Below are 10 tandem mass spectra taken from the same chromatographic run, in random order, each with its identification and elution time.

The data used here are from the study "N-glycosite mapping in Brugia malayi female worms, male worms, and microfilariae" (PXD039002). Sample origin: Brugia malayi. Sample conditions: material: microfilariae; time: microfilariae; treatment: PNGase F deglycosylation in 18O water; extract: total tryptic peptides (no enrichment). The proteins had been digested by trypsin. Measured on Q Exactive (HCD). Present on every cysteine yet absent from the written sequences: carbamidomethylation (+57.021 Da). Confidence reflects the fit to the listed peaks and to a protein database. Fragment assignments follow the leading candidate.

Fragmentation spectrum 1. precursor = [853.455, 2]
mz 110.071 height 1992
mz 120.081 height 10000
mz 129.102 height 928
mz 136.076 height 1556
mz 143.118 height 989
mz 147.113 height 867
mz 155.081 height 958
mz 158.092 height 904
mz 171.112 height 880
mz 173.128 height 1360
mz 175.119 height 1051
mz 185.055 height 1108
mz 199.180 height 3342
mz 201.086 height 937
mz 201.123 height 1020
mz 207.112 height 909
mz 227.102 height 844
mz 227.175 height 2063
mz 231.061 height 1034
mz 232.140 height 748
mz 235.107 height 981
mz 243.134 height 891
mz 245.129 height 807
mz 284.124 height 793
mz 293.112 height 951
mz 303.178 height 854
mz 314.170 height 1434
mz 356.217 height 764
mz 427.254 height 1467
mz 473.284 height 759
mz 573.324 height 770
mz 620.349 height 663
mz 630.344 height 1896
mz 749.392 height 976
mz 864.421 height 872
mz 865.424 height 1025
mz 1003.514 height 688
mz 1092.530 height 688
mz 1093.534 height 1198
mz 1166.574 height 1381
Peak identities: y1 +K at 147.113, y5 at 573.324, y6 +G at 630.344, y9 +EML at 1003.514, y10 +Y at 1166.574, b2 +II at 227.175, b3 +E at 356.217, b4 +A at 427.254, y1-H2O at 129.102, a2 at 199.180, int(GPE) at 284.124, int(IEA) at 314.170, imm. Y at 136.076
Rank 1: IIEAIYEMLGPEVTK
Estimated confidence: 0.99
Other candidates: none
Recorded at 123.4 min

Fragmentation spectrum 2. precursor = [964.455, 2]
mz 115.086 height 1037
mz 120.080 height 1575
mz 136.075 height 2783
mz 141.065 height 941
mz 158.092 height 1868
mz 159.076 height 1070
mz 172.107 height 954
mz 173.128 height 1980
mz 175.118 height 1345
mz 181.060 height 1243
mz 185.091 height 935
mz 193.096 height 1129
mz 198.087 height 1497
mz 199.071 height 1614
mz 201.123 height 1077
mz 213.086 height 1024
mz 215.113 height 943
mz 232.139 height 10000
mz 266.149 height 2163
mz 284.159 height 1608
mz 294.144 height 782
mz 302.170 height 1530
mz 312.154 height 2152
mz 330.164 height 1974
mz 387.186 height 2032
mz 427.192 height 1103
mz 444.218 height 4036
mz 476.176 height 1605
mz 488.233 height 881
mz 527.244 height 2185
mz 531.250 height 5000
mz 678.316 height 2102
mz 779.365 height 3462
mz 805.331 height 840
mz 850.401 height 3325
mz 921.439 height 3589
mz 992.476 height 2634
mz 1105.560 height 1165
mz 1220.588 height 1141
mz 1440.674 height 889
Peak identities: y1 +R at 175.118, y2 +G at 232.139, y4 +PD at 444.218, y5 +S at 531.250, y6 +F at 678.316, y7 +T at 779.365, y8 +A at 850.401, y9 +A at 921.439, y10 +A at 992.476, y11 +L at 1105.560, y12 +D at 1220.588, y14 +GY at 1440.674, b3 +(ac)-SSI at 330.164, b4 +G at 387.186, b5 +T at 488.233, y1-NH3 at 158.092, y2-NH3 at 215.113, y4-NH3 at 427.192, b2-H2O at 199.071, b3-H2O at 312.154, b6-H2O at 527.244, b8-H2O at 805.331, a3 at 302.170, int(GT-H2O) at 141.065, int(GT) at 159.076, int(SI-CO) at 173.128, int(SP) at 185.091, int(SI) at 201.123, int(PD) at 213.086, imm. F at 120.080, imm. Y at 136.075
Rank 1: (ac)-SSIGTGYDLAAATFSPDGR
Estimated confidence: 0.99
Other candidates: none
Recorded at 103.6 min

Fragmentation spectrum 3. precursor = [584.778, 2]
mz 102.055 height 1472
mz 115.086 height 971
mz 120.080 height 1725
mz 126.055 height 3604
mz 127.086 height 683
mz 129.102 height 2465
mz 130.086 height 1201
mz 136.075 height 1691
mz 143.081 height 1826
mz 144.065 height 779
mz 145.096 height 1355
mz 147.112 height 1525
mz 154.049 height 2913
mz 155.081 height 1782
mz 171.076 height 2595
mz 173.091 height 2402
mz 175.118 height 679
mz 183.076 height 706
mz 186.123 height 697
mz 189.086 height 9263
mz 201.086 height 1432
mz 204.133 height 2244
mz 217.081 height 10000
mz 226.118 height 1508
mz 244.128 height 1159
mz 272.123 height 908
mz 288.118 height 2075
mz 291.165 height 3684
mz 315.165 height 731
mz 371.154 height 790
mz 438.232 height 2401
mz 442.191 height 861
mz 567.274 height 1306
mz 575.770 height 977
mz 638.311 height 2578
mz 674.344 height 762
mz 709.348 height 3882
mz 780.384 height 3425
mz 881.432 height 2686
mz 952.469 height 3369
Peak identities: y1 +K at 147.112, y2 +G at 204.133, y3 +S at 291.165, y4 +F at 438.232, y5 +E at 567.274, y6 +A at 638.311, y7 +A at 709.348, y8 +A at 780.384, y9 +T at 881.432, y10 +A at 952.469, b2 +SE at 217.081, b3 +A at 288.118, y1-H2O at 129.102, y1-NH3 at 130.086, y2-H2O at 186.123, b4-H2O at 371.154, b5-H2O at 442.191, a2 at 189.086, prec-H2O²⁺ at 575.770, int(AA-CO) at 115.086, int(AA) at 143.081, int(AT-CO) at 145.096, int(AT-H2O) at 155.081, int(AT) at 173.091, int(EA-H2O) at 183.076, int(EA) at 201.086, int(ATA-H2O) at 226.118, int(ATA) at 244.128, int(AAE) at 272.123, int(ATAA) at 315.165, imm. E at 102.055, imm. F at 120.080
Rank 1: SEATAAAEFSGK
Estimated confidence: 0.99
Other candidates: none
Recorded at 38.2 min

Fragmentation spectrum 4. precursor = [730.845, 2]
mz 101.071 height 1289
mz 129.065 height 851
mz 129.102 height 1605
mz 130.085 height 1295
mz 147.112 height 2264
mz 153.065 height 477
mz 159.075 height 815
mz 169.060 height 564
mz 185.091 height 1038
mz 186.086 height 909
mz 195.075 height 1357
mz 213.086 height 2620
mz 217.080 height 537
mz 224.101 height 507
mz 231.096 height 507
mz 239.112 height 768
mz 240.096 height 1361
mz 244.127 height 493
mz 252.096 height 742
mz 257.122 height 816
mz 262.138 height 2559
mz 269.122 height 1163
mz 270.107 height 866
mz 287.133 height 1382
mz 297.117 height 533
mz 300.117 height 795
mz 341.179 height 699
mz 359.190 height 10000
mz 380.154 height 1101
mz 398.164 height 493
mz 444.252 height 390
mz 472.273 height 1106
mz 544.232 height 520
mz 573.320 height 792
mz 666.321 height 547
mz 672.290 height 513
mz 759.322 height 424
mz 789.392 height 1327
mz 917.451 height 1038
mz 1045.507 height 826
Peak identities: y1 +K at 147.112, y2 +D at 262.138, y3 +P at 359.190, y4 +L at 472.273, y5 +T at 573.320, y7 +SE at 789.392, y8 +Q at 917.451, y9 +Q at 1045.507, y12²⁺ +TGQ at 666.321, b2 +(ac)-ST at 231.096, b5 +GQQ at 544.232, b6 +Q at 672.290, b7 +S at 759.322, y1-H2O at 129.102, y1-NH3 at 130.085, y2-H2O at 244.127, y3-H2O at 341.179, b2-H2O at 213.086, b3-H2O at 270.107, b4-H2O at 398.164, int(TG) at 159.075, int(GQ) at 186.086, int(SE) at 217.080, int(QQ) at 257.122, int(TGQ-H2O) at 269.122, int(TGQ) at 287.133, imm. Q at 101.071
Rank 1: (ac)-STGQQQSETLPDK
Estimated confidence: 0.99
Other candidates: none
Recorded at 40.7 min

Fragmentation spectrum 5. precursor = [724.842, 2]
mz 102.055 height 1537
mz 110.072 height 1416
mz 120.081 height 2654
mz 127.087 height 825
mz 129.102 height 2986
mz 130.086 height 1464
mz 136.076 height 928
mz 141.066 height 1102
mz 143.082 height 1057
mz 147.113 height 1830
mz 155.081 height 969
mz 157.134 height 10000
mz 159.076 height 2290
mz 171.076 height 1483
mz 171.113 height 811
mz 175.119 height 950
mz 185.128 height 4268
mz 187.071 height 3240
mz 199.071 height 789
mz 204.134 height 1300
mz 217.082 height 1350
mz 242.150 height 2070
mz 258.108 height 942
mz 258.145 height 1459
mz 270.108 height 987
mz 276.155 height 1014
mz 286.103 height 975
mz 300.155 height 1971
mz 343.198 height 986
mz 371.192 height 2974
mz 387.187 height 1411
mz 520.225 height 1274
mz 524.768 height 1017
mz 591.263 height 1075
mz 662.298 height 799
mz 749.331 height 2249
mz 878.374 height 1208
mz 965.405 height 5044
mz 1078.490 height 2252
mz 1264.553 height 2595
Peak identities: y1 +K at 147.113, y2 +E at 276.155, y4 +DE at 520.225, y5 +A at 591.263, y6 +A at 662.298, y7 +S at 749.331, y8 +E at 878.374, y9 +S at 965.405, y10 +I at 1078.490, y12 +GE at 1264.553, b2 +AI at 185.128, b3 +G at 242.150, b4 +E at 371.192, y1-H2O at 129.102, y1-NH3 at 130.086, y2-H2O at 258.145, y3-H2O at 387.187, a2 at 157.134, a4 at 343.198, int(SA-H2O) at 141.066, int(AA) at 143.082, int(SA) at 159.076, int(IG) at 171.113, int(GE) at 187.071, int(SE-H2O) at 199.071, int(SE) at 217.082, int(AAD) at 258.108, int(IGE) at 300.155, imm. E at 102.055
Rank 1: AIGEISESAADEEK
Estimated confidence: 0.99
Other candidates: none
Recorded at 45.1 min

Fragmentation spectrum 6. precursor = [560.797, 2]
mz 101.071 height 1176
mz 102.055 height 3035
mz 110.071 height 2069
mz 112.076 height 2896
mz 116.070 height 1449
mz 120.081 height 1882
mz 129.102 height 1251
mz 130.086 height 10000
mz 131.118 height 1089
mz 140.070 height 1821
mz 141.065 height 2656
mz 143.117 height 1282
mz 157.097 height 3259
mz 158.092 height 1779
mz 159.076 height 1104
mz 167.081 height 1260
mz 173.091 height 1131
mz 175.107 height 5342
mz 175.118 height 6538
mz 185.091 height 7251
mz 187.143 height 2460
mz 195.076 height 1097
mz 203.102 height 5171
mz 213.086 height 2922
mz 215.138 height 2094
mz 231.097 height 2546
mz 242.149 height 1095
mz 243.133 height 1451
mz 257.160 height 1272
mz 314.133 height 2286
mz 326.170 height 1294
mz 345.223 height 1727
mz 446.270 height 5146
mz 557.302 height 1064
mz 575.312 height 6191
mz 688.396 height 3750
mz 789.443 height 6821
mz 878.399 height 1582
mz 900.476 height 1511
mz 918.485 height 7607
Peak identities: y1 +R at 175.118, y3 +AV at 345.223, y4 +T at 446.270, y5 +E at 575.312, y6 +L at 688.396, y7 +T at 789.443, y8 +E at 918.485, b2 +TT at 203.102, y1-NH3 at 158.092, y2-NH3 at 257.160, y5-H2O at 557.302, y8-H2O at 900.476, b2-H2O at 185.091, b3-H2O at 314.133, a2 at 175.107, int(TA) at 173.091, int(TL-CO) at 187.143, int(TE-H2O) at 213.086, int(TL) at 215.138, int(TE) at 231.097, int(LE) at 243.133, imm. E at 102.055
Rank 1: TTETLETAVR
Estimated confidence: 0.99
Other candidates: none
Recorded at 40.9 min

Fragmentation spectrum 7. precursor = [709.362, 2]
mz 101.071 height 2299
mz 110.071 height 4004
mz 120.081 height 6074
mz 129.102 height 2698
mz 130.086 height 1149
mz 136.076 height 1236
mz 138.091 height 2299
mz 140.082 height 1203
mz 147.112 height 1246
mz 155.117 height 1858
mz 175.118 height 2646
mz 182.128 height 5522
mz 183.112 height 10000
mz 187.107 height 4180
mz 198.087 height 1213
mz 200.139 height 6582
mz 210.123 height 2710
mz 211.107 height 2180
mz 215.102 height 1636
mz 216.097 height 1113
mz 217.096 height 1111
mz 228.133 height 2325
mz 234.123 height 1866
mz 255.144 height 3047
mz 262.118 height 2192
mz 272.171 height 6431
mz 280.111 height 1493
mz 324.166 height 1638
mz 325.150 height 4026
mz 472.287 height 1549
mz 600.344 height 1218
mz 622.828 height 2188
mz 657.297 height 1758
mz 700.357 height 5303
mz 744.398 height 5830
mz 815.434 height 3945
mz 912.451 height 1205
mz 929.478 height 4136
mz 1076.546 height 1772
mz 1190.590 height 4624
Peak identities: y1 +R at 175.118, y2 +P at 272.171, y4 +SL at 472.287, y5 +Q at 600.344, y7 +GS at 744.398, y8 +A at 815.434, y9 +N at 929.478, y10 +F at 1076.546, y11 +N at 1190.590, b2 +QV at 228.133, y2-NH3 at 255.144, y9-NH3 at 912.451, b2-H2O at 210.123, b2-NH3 at 211.107, b3-H2O at 324.166, b3-NH3 at 325.150, b6-NH3 at 657.297, a1 at 101.071, a2 at 200.139, prec-H2O²⁺ at 700.357, int(SQ-H2O) at 198.087, int(SQ) at 216.097, int(NF-CO) at 234.123, int(NF) at 262.118, imm. F at 120.081
Rank 1: QVNFNAGSQSLPR
Estimated confidence: 0.99
Other candidates: none
Recorded at 52.3 min

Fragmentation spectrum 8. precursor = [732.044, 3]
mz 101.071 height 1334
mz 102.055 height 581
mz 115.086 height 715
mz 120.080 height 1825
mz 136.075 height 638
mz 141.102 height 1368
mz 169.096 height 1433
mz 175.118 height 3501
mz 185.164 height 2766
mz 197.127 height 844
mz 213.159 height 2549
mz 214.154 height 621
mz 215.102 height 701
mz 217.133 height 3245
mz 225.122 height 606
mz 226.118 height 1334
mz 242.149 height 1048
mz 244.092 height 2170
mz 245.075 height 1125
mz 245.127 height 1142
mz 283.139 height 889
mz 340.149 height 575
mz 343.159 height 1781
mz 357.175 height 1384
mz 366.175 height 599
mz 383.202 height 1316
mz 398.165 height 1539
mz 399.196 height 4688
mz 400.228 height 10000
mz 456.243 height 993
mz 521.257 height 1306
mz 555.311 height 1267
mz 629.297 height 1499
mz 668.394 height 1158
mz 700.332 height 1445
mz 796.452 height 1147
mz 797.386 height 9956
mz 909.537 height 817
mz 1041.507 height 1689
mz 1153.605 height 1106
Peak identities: y1 +R at 175.118, y3 +PQ at 400.228, y5 +ND at 629.297, y6 +A at 700.332, y7 +P at 797.386, y7²⁺ at 399.196, y9 +PF at 1041.507, y9²⁺ at 521.257, b2 +IV at 213.159, b5 +VDQ at 555.311, b6 +I at 668.394, b7 +Q at 796.452, b8 +I at 909.537, b10 +DE at 1153.605, y3-NH3 at 383.202, a2 at 185.164, int(PA-CO) at 141.102, int(PA) at 169.096, int(QI-CO) at 214.154, int(VD) at 215.102, int(PF-CO) at 217.133, int(PQ) at 226.118, int(QI) at 242.149, int(DQ) at 244.092, int(DE) at 245.075, int(PF) at 245.127, int(PAN) at 283.139, int(VDQ) at 343.159, int(DQI) at 357.175, int(PAND) at 398.165, int(VDQI) at 456.243, imm. Q at 101.071, imm. E at 102.055, imm. F at 120.080
Rank 1: IVVDQIQIDEPFPANDPQR
Estimated confidence: 0.99
Other candidates: none
Recorded at 92.2 min

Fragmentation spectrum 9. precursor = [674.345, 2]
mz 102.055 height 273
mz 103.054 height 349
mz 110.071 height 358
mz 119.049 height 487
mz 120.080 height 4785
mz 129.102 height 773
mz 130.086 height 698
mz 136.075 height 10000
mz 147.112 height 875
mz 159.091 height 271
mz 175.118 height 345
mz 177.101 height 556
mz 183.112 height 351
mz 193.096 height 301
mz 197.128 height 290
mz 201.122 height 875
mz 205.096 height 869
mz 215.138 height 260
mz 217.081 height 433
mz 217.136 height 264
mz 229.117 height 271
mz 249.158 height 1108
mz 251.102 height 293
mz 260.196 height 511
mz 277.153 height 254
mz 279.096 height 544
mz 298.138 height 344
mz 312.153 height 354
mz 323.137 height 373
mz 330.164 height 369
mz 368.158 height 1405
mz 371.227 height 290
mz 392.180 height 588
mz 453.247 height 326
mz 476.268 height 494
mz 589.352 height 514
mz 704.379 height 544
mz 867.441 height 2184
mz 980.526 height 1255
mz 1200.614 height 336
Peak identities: y1 +K at 147.112, y2 +I at 260.196, y4 +SE at 476.268, y5 +L at 589.352, y6 +D at 704.379, y7 +Y at 867.441, y8 +I at 980.526, y10 +GY at 1200.614, b2 +FG at 205.096, b3 +Y at 368.158, y1-H2O at 129.102, y1-NH3 at 130.086, y3-H2O at 371.227, a2 at 177.101, int(LS-H2O) at 183.112, int(LS) at 201.122, int(SE) at 217.081, int(DL) at 229.117, int(YI-CO) at 249.158, int(YD-CO) at 251.102, int(YI) at 277.153, int(YD) at 279.096, int(LSE-H2O) at 312.153, int(LSE) at 330.164, int(IYD) at 392.180, imm. E at 102.055, imm. F at 120.080, imm. Y at 136.075
Rank 1: FGYIYDLSEIK
Estimated confidence: 0.99
Other candidates: none
Recorded at 91.2 min

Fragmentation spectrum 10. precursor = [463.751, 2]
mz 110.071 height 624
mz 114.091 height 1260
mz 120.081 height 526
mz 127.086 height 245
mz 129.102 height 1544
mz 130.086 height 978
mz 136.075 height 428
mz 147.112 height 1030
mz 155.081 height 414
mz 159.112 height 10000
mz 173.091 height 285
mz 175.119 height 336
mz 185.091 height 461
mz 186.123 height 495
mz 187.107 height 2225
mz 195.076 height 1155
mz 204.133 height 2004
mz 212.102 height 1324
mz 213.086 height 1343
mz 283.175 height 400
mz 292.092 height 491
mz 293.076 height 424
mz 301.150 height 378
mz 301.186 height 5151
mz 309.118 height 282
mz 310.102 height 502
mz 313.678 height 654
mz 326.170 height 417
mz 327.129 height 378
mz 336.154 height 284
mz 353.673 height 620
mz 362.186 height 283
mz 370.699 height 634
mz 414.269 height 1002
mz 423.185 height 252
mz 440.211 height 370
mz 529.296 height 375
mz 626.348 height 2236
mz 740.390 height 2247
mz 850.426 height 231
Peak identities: y1 +K at 147.112, y2 +G at 204.133, y3 +P at 301.186, y4 +L at 414.269, y5 +D at 529.296, y6 +P at 626.348, y6²⁺ at 313.678, y7 +N at 740.390, y7²⁺ at 370.699, b2 +SV at 187.107, b3 +N at 301.150, y1-H2O at 129.102, y1-NH3 at 130.086, y2-H2O at 186.123, y3-H2O at 283.175, y7-NH3²⁺ at 362.186, a2 at 159.112, int(PG-CO) at 127.086, int(PG) at 155.081, int(PD-CO) at 185.091, int(NP) at 212.102, int(PD) at 213.086, int(PDL) at 326.170, int(NPD) at 327.129, int(NPDL) at 440.211
Rank 1: SVNPDLPGK
Estimated confidence: 0.99
Other candidates: none
Recorded at 35.5 min